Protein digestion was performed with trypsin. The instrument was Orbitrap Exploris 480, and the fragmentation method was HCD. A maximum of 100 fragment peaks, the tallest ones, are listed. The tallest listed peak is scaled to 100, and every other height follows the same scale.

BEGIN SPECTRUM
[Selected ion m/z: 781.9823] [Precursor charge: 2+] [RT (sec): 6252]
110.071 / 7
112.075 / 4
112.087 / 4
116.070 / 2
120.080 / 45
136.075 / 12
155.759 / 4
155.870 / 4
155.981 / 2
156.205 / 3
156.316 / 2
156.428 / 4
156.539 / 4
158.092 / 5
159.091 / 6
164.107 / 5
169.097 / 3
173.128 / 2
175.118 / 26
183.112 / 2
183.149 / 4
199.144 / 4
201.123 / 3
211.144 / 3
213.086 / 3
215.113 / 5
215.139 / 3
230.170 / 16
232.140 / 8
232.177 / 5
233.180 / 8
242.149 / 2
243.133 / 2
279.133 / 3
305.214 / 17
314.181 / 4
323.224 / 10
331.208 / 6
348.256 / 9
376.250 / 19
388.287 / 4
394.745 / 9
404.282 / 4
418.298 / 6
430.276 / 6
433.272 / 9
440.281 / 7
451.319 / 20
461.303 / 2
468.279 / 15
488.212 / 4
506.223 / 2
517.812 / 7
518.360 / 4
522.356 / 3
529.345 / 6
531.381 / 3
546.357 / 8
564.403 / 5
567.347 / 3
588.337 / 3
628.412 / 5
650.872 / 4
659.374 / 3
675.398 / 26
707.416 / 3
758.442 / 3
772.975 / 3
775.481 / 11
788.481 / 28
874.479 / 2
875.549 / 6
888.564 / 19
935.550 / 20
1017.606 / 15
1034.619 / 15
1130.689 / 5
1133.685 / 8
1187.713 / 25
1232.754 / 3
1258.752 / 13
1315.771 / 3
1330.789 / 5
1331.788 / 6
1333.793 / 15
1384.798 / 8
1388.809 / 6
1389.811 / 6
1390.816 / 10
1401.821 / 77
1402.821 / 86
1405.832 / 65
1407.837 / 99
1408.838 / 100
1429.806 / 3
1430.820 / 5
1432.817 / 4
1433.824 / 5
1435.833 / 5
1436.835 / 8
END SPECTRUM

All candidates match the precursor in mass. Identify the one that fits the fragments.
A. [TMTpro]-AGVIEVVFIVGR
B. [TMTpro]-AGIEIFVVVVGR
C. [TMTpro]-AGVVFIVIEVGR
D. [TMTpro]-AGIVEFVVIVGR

Option B. Per candidate, the matched b and y ions number 8 for A, 20 for B, 8 for C and 10 for D.

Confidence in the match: 0.99
Assigned peaks: 175.118: y1, 232.140: y2, 331.208: y3, 430.276: y4, 529.345: y5, 628.412: y6, 775.481: y7, 888.564: y8, 1017.606: y9, 1130.689: y10, 1187.713: y11, 376.250: b1, 433.272: b2, 546.357: b3, 675.398: b4, 788.481: b5, 935.550: b6, 1034.619: b7, 1133.685: b8, 1232.754: b9, 158.092: y1-NH3, 215.113: y2-NH3, 314.181: y3-NH3, 348.256: a1, 518.360: a3, 772.975: precursor-H2O++, 112.087: R-NH3 immonium, 120.080: F immonium, 305.214: tag ion